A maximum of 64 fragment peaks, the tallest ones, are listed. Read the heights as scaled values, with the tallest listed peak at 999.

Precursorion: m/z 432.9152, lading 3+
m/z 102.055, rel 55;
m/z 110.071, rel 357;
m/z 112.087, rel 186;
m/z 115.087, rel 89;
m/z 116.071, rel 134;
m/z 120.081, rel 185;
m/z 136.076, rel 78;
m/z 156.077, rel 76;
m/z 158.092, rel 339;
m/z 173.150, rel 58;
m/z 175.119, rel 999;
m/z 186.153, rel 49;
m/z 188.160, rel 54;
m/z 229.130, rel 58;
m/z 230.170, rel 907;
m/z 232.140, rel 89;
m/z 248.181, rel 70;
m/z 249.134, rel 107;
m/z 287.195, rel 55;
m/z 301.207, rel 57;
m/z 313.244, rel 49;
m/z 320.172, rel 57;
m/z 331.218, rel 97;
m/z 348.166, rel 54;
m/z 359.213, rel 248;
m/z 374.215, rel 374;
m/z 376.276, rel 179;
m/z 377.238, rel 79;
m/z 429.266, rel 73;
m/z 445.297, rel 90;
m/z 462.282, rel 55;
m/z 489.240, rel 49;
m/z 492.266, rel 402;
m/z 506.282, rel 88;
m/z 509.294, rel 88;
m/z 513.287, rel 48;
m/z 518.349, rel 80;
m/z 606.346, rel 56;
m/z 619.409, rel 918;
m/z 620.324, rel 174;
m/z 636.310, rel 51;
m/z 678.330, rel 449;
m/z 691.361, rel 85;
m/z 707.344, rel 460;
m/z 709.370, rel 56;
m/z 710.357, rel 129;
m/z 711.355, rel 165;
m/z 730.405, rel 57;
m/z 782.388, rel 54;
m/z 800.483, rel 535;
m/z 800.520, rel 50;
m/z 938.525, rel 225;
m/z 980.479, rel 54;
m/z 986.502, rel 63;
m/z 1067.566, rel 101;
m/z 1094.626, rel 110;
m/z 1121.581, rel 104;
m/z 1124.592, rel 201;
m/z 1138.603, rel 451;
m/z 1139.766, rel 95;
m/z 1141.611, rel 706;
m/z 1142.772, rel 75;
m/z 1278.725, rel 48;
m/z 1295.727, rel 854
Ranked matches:
  [TMT6plex]-EFGDSK[TMT6plex]R (0.80)
Explained peaks: 175.12 -> y1, 619.41 -> y3, 230.17 -> whole tag, 678.33 -> b4, 158.09 -> y1-17, 359.21 -> b1, 938.53 -> y6, 112.09 -> imm R-17, 120.08 -> imm F, 331.22 -> a1, 506.28 -> b2, 301.21 -> y3-18^2, 102.06 -> imm E

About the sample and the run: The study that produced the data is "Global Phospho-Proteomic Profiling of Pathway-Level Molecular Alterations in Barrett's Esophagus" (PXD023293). The sample was taken from Homo sapiens. The sample: material: esophageal biopsy; multiplexed: Barrett's esophagus, paired adjacent normal and non-Barrett's control biopsies. The proteins were cleaved with trypsin. The instrument in this experiment was Q Exactive HF-X. Processing: isotope clusters collapsed and converted to charge 1; other peaks left as measured.